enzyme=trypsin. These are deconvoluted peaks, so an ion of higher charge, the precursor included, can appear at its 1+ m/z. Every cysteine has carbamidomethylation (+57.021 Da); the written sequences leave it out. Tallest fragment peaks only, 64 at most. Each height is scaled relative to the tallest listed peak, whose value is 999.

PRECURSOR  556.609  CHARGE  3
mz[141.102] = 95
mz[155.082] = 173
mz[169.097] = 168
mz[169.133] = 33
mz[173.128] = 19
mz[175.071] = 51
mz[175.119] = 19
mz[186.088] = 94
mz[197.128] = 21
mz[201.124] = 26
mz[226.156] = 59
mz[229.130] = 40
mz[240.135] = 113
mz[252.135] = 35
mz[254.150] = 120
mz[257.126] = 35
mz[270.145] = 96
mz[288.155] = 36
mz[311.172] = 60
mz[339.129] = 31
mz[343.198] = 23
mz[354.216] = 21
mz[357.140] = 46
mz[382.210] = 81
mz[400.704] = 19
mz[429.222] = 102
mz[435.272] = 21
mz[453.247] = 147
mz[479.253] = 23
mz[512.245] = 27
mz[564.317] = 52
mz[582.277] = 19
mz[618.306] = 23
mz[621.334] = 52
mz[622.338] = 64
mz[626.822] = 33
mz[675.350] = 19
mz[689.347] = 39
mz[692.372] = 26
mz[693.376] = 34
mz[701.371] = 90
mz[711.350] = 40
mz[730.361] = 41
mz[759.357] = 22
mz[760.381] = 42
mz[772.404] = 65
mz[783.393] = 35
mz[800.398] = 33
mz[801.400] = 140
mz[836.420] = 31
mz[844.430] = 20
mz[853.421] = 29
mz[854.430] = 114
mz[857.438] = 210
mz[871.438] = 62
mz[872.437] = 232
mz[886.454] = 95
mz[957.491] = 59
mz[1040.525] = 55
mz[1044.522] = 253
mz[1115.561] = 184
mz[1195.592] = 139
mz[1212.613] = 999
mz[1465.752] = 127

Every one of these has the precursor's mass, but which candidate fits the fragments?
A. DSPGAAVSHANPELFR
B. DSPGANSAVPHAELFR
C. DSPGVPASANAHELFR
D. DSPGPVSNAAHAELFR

Option C, DSPGVPASANAHELFR.

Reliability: 0.99
Matched peaks:
internal PA-CO: 141.10
internal PG: 155.08
internal PA: 169.10
internal VP-CO: 169.13
a2: 175.07
y1: 175.12
internal AN: 186.09
internal VP: 197.13
internal PGV: 254.15
internal ANA: 257.13
b4-H2O: 339.13
b4: 357.14
y3: 435.27
y8^2: 479.25
internal PASANA: 512.25
y4: 564.32
y5: 701.37
y6: 772.40
y7: 886.45
y8: 957.49
y9: 1044.52
y10: 1115.56
y11-NH3: 1195.59
y11: 1212.61
y14: 1465.75